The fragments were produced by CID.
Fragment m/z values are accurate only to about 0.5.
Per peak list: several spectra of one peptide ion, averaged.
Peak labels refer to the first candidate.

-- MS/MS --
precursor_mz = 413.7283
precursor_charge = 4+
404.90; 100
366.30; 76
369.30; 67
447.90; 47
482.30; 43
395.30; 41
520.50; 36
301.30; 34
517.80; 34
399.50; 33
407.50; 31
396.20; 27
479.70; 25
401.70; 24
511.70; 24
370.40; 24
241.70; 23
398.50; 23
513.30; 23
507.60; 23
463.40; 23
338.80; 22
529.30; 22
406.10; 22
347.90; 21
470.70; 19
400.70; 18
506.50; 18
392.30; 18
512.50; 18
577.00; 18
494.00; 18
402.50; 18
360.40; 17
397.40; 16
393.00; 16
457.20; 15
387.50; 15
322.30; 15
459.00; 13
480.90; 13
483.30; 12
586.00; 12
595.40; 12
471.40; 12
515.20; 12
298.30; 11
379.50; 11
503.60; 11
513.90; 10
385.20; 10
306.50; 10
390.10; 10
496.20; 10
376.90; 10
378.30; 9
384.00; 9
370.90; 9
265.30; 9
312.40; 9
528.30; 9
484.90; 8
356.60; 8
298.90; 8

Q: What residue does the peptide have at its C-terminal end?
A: Arginine, symbol R.

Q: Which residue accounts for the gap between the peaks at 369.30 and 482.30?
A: Observed difference: 113.00. Matching residue: leucine or isoleucine (L/I). Residue mass: 113.08.

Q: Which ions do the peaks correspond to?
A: y3 = 369.30, y4 = 482.30, y5 = 595.40, y8 2+ = 447.90, y13 3+ = 517.80, b9 2+ = 529.30, b10 2+ = 586.00, y3 iso1 = 370.40, y4 iso1 = 483.30

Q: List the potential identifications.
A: TYHQVETVVIIGHR
ID confidence: confident, 99%